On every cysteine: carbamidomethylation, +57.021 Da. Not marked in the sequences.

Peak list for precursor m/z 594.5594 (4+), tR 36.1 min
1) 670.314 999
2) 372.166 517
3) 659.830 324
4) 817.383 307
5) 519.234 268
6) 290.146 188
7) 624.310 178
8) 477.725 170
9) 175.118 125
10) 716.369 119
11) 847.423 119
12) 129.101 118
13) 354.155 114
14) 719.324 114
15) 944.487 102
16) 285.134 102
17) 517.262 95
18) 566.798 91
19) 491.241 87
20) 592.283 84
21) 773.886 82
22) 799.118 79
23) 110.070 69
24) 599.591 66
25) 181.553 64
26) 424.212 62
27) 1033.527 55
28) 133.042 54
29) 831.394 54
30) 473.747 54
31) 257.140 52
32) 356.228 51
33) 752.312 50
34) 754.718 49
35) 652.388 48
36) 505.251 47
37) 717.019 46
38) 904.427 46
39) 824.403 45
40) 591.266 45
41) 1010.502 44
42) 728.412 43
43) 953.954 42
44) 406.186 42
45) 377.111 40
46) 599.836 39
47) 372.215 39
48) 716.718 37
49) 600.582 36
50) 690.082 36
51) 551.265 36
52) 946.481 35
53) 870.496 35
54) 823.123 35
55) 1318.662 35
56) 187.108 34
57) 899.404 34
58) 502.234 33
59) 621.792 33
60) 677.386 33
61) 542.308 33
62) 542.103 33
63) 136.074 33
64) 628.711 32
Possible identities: {"INKLVCTDIADVSVKQCQQR": "99%"}
PTMs: only the fixed ones
Chemical formula: C98H171N31O33S2
Theoretical neutral mass: 2374.2097 Da
Mass error: -0.5 ppm
Share of listed intensity explained: 33%
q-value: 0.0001
Protein match: mRNA cap guanine-N(7) methyltransferase (RNMT, O43148)
Protein positions: 220-239
Neutral mass: 2374.208 Da
Order not fixed by the main ion series: N2-K3, C17-Q19
Ion assignments:
m/z 175.118: y1
m/z 591.266: y4
m/z 719.324: y5
m/z 847.423: y6
m/z 424.212: y6(2+)
m/z 946.481: y7
m/z 473.747: y7(2+)
m/z 1033.527: y8
m/z 517.262: y8(2+)
m/z 566.798: y9(2+)
m/z 624.310: y10(2+)
m/z 1318.662: y11
m/z 659.830: y11(2+)
m/z 716.369: y12(2+)
m/z 773.886: y13(2+)
m/z 824.403: y14(2+)
m/z 904.427: y15(2+)
m/z 953.954: y16(2+)
m/z 1010.502: y17(2+)
m/z 754.718: y19(3+)
m/z 356.228: b3
m/z 728.412: b6
m/z 944.487: b8
m/z 377.111: int(CTD)
m/z 133.042: immonium C(cam)
Probable co-eluting peptide: SFHFPAPDDR/2 at m/z 594.78, with y2 290.146, b3 372.166, b4 519.234, y6 670.314, y7 817.383, b8 899.404

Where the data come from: Sample from Homo sapiens. The study asks whether N-terminal cysteine proteins are acetylated by NatA or oxidised by the oxygen-sensing enzyme ADO. Here, FLAG-tagged JunB was immunoprecipitated from ADO knockout HAP1 cells treated with control siRNA or siRNA against NAA10 or NAA20, with two biological replicates each. The JunB N-terminal acetylation status was then determined by LC-MS/MS. Sample conditions: strain: HAP1; material: cells; genotype: ADO knockout, transfected with JUNB-FLAG plasmid; health: chronic myelogenous leukemia derived cell line; treatment: non-targeting control siRNA; dose: 25 nM siRNA; medium: IMDM; extract: JUNB-FLAG immunoprecipitation (Flag-Trap), Arg-C digest. Fragmentation: HCD; instrument: Orbitrap Eclipse.